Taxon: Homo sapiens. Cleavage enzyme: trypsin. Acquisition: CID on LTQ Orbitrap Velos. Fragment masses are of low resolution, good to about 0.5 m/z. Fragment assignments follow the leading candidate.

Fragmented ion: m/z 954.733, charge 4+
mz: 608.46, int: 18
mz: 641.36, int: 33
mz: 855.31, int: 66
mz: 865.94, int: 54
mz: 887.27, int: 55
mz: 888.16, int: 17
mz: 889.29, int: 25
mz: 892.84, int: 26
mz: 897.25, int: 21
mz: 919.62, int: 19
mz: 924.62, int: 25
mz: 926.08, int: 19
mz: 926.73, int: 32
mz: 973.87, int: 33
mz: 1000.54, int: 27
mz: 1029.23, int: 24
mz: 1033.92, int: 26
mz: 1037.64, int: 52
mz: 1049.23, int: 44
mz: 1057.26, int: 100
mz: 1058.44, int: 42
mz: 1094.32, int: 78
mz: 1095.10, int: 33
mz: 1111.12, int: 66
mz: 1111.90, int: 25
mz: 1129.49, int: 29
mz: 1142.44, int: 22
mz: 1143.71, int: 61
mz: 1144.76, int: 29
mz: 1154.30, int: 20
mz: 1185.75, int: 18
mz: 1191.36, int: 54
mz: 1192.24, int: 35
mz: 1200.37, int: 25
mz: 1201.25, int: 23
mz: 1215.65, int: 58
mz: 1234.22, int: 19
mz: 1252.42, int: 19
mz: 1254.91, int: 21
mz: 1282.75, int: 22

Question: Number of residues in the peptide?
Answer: 33 residues.

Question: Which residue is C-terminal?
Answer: R, arginine.

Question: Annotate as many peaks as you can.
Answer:
* 1057.26 = y9
* 1094.32 = b18^2
* 1111.12 = y29^3
* 1143.71 = b19^2
* 1215.65 = y11
* 887.27 = y7
* 1191.36 = b31^3 or b20-18^2
* 1037.64 = b17^2
* 1049.23 = y28^3
* 1058.44 = y9 iso1
* 641.36 = y5
* 973.87 = y18^2
* 1000.54 = y8
* 892.84 = y24^3
* 1200.37 = b20^2
* 608.46 = y11^2
* 888.16 = y7 iso1

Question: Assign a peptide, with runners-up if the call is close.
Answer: DLEKWQNNLLPSRQFGFIVLTTSAGIMDHEEAR
Assignment confidence: 99%

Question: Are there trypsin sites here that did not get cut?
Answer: The peptide has 2, after K4 and R13.

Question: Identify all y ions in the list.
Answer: y5, y7, y8, y9, y11, y18, y24, y28 and y29.